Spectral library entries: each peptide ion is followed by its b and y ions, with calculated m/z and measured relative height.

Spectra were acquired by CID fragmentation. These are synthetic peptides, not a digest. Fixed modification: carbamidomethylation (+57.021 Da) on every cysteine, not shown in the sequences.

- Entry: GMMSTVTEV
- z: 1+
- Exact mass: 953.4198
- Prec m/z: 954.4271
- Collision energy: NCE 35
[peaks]
320.110 | 1.2 b3
348.177 | 2.0 y3
407.142 | 2.8 b4
447.245 | 2.3 y4
508.189 | 4.8 b5
548.293 | 7.1 y5
607.258 | 48.3 b6
635.325 | 6.8 y6
708.305 | 22.4 b7
766.365 | 9.9 y7
837.348 | 100.0 b8
897.406 | 0.3 y8

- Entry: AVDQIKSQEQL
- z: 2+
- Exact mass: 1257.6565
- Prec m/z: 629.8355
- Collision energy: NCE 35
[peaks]
260.160 | 14.8 y2
286.140 | 11.1 b3
328.192 | 0.8 b6^2
389.203 | 8.1 y3
414.198 | 19.0 b4
435.738 | 1.5 b8^2
487.269 | 6.6 y8^2
500.259 | 21.2 b9^2
517.262 | 6.0 y4
527.282 | 86.8 b5
544.783 | 35.0 y9^2
564.288 | 96.2 b10^2
594.317 | 6.9 y10^2
604.294 | 35.3 y5
655.377 | 14.5 b6
732.389 | 100.0 y6
742.409 | 8.6 b7
845.473 | 28.1 y7
870.468 | 31.3 b8
973.531 | 8.2 y8
999.511 | 57.2 b9
1088.558 | 19.7 y9
1127.569 | 4.0 b10
1187.627 | 0.1 y10

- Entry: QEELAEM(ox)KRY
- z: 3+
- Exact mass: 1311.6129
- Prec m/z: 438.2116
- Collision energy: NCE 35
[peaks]
182.081 | 1.2 y1
233.642 | 0.6 y3^2
258.108 | 3.3 b2
307.160 | 30.8 y4^2
338.182 | 1.0 y2
371.681 | 50.5 y5^2
387.151 | 1.0 b3
407.200 | 100.0 y6^2
463.742 | 35.9 y7^2
466.277 | 1.8 y3
488.226 | 0.4 b8^2
500.235 | 0.2 b4
528.263 | 38.7 y8^2
566.277 | 1.6 b9^2
571.272 | 0.6 b5
592.784 | 4.4 y9^2
613.313 | 1.3 y4
700.315 | 0.9 b6
742.355 | 0.4 y5

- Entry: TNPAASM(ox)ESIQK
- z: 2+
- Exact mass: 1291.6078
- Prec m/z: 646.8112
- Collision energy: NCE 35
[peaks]
216.098 | 2.3 b2
275.171 | 1.2 y2
313.151 | 0.3 b3
376.186 | 0.1 y6^2
384.188 | 1.6 b4
388.255 | 1.5 y3
455.221 | 2.5 y8^2
455.225 | 2.5 b5
475.287 | 3.1 y4
539.266 | 100.0 y10^2
542.257 | 0.6 b6
596.287 | 0.9 y11^2
604.330 | 1.8 y5
689.292 | 0.7 b7
751.365 | 1.7 y6
818.335 | 2.1 b8
838.398 | 8.4 y7
905.367 | 1.2 b9
909.435 | 6.1 y8
980.472 | 1.4 y9
1018.451 | 1.5 b10
1077.525 | 12.6 y10
1146.510 | 2.5 b11